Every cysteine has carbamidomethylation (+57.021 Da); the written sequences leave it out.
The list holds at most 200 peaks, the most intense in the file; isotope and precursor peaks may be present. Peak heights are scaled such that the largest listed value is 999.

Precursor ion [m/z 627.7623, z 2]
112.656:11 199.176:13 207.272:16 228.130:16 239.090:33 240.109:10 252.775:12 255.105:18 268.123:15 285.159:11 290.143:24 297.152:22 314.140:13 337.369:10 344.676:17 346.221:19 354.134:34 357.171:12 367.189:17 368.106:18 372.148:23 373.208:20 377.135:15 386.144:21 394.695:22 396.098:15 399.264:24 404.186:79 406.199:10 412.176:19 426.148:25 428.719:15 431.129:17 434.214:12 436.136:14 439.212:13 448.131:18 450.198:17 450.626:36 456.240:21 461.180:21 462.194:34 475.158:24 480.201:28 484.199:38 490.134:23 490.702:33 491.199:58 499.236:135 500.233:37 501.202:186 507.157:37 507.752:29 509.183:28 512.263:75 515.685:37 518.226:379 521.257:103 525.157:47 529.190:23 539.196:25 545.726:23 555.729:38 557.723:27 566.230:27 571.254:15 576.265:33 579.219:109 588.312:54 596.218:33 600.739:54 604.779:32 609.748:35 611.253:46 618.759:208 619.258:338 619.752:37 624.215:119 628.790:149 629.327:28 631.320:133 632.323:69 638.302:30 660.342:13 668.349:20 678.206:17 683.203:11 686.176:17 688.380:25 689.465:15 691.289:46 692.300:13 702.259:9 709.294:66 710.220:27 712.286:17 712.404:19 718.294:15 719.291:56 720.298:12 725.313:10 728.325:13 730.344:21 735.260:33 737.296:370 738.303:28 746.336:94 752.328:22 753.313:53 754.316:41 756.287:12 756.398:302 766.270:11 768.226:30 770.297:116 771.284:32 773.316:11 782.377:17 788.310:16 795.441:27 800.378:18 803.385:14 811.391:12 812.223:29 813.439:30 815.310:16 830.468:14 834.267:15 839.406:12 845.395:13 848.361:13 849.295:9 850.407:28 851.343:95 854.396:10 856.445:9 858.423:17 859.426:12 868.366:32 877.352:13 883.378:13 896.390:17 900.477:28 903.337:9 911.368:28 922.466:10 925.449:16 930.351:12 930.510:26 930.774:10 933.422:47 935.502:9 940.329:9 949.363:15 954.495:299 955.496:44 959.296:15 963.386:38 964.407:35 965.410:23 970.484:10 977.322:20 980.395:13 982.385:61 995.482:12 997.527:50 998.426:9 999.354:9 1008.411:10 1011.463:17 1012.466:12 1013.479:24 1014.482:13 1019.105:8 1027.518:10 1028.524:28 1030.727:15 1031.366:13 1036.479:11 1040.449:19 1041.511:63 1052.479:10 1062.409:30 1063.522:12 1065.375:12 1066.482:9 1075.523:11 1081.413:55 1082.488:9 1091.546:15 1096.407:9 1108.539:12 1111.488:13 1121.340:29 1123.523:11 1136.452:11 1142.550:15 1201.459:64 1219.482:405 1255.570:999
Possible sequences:
  EQNIDLNNDR with an aluminium ion in place of three protons (+23.958 Da); the site is not settled - 0.90
Measured neutral mass: 1253.510 Da
Fragment annotation: 518.226: y4+; 737.296: b6+; 619.258: parent-NH3++; 618.759: parent-H2O++; 501.202: y4-NH3+; 631.320: y5+; 624.215: b5+; 770.297: y6+; 851.343: b7+; 404.186: y3+; 632.323: y5+ isotope; 719.291: b6-H2O+; 354.134: b3-H2O+; 490.702: y8-NH3++; 596.218: a5+; 1062.409: b9-H2O+; 738.303: b6+ isotope; 480.201: internal NID[+23.9581]L; 290.143: y2+; 372.148: b3+; 377.135: y6-NH3++; 883.378: y7+; 980.395: y8-NH3+; 720.298: b6-H2O+ isotope

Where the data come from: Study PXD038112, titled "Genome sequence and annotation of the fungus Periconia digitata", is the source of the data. Source species: Periconia digitata. The sample: strain: Y3 (CNCM I-4278); material: mycelium. Enzyme used for proteolysis: trypsin. The spectra were recorded on timsTOF Pro.